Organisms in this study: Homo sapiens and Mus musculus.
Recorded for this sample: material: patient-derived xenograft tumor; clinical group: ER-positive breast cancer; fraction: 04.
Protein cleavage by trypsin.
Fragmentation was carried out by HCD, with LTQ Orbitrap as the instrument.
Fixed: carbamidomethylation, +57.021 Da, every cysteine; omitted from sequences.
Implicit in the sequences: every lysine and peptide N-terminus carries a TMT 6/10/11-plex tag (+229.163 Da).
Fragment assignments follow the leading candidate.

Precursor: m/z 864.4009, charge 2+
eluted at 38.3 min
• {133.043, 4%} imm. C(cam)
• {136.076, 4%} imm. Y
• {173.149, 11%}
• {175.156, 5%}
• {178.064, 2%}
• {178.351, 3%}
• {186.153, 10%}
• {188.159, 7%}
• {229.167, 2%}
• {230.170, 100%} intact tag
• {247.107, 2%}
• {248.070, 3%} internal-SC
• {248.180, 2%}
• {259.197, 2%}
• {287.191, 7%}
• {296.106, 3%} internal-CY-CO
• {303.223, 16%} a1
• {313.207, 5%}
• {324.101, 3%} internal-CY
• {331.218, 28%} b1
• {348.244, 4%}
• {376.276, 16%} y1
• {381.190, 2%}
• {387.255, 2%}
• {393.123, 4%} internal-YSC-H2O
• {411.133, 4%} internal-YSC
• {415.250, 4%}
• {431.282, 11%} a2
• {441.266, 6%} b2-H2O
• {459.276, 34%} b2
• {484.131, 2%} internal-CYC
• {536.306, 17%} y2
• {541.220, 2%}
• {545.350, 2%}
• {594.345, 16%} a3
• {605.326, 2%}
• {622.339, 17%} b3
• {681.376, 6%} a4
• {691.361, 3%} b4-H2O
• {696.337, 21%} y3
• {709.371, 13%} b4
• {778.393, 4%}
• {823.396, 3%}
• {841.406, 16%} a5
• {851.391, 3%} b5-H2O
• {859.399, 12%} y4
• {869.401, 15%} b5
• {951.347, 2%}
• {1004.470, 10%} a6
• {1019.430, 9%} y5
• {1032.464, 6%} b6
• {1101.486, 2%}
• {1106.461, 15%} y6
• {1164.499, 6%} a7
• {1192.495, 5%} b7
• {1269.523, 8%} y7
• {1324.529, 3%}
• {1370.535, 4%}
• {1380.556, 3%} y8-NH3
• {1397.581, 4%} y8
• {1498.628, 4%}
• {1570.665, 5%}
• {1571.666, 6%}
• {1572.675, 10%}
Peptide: TQYSCYCCK
Posterior probability: 99%
Next best: none
Mods: only the fixed ones | Matched intensity: 79% | Bond coverage: 8 of 8 | Residues the ladder does not order: none